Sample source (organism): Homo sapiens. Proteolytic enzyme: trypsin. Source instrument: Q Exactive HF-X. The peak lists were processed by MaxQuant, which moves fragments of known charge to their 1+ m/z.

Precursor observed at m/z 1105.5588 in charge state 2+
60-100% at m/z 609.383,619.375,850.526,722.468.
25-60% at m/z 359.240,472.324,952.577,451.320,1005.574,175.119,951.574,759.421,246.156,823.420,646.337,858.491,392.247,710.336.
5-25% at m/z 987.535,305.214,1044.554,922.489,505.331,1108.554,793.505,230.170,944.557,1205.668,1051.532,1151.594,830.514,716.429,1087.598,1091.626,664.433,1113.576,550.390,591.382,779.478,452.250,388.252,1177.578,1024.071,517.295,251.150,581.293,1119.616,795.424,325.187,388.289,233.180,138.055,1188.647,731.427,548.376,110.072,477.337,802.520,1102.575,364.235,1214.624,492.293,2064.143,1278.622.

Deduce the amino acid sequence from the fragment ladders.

The 2+ precursor at m/z 1105.5588 corresponds to a neutral mass of 2209.103 Da.

y series | from C-terminus | start H2O + H+ (19.018):
y1 175.119: +156.101 = R
y2 246.156: +71.037 = A
y3 359.240: +113.084 = L/I
y4 472.324: +113.084 = L/I
y5 609.383: +137.059 = H
y6 722.468: +113.085 = L/I
y7 793.505: +71.037 = A
y8 850.526: +57.021 = G
y9 951.574: +101.048 = T
y10 1102.575: +151.001 = C(+47.98)
Remainder from the last y ion to MH+: 1107.54 = a gap, left open

The b-ion series, read from the N-terminus, with a start of 1.007 (one proton):
b1 452.250: +451.243 = M(+15.99) with the terminal +304.21
b2 581.293: +129.043 = E
b3 710.336: +129.043 = E
b4 823.420: +113.084 = L/I
b5 922.489: +99.069 = V
b6 1051.532: +129.043 = E
b7 1108.554: +57.022 = G

The matching sequence is (tmtpro)-M(ox)EEIVEGC(triox)TGALHILAR, which has a calculated mass of 2209.104 Da. These steps cannot tell L from I.

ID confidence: 90%
Assigned peaks: 609.383 y5; 850.526 y8; 722.468 y6; 359.240 y3; 472.324 y4; 952.577 y9 isotope; 175.119 y1; 951.574 y9; 759.421 b4-CH4SO; 246.156 y2; 823.420 b4; 646.337 b3-CH4SO; 858.491 b5-CH4SO; 710.336 b3; 987.535 b6-CH4SO; 305.214 cleaved tag; 1044.554 b7-CH4SO; 922.489 b5; 1108.554 b7; 793.505 y7; 1051.532 b6; 452.250 b1; 517.295 b2-CH4SO; 251.150 LH internal; 581.293 b2; 795.424 a4; 110.072 imm H; 1102.575 y10; 364.235 LHI internal